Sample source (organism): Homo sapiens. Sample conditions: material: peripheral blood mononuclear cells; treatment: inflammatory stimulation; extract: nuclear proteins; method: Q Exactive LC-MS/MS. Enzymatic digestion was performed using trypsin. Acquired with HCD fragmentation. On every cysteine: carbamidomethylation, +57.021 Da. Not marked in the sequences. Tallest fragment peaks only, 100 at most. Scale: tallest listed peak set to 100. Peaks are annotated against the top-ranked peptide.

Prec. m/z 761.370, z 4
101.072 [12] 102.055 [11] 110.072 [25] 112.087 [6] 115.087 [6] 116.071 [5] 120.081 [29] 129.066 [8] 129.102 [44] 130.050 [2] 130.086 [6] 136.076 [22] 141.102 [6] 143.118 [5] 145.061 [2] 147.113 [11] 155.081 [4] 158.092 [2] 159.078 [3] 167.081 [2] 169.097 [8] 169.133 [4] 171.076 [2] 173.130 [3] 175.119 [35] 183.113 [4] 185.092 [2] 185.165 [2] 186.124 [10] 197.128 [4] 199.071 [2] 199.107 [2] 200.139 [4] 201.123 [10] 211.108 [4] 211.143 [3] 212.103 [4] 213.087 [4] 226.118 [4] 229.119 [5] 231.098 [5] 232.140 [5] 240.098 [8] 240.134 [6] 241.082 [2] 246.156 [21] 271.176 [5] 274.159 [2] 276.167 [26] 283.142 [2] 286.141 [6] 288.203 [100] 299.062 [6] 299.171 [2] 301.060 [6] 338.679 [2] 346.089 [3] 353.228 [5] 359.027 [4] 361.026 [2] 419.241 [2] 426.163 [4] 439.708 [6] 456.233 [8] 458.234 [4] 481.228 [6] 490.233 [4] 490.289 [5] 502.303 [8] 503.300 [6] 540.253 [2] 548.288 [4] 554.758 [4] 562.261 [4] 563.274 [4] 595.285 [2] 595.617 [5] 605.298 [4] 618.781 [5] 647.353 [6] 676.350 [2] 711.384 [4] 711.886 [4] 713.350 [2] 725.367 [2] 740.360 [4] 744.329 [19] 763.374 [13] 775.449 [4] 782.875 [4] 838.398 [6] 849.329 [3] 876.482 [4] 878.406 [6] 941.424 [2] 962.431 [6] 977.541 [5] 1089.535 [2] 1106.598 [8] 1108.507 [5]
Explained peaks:
  288.203 y2
  175.119 y1
  110.072 imm. H
  763.374 b7
  101.072 imm. Q
  102.055 imm. E
  1106.598 y9
  647.353 y5
  481.228 b9-18^2
  838.398 y14-17^2
  878.406 b8
  439.708 b8^2
  112.087 imm. R-17
  962.431 b9-17
  618.781 b11^2
  977.541 y8
  1108.507 b10
  490.289 b4
  353.228 b3
  271.176 y2-17
  554.758 b10^2
  548.288 y4
  490.233 b9^2
  782.875 y13^2
  876.482 y7
  775.449 y6
  226.118 b6^3
  346.089 int DDD
  158.092 y1-17
  725.367 y12^2
  338.679 b6^2
  419.241 y3
  274.159 b5^2
  676.350 b6
First choice: RPVHGESDTEQLQDDDIETTKVEMLR selected as M+1 (90%)
Modifications: none; Chemical formula: C125H205N37O49S; Share of listed intensity explained: 43%; Bond coverage: 20 of 25; Protein match: Nuclear pore complex protein Nup85 (NUP85, Q9BW27); Residues: 611-636; Stretches of unproven order: R1-V3, L12-Q13, D15-I17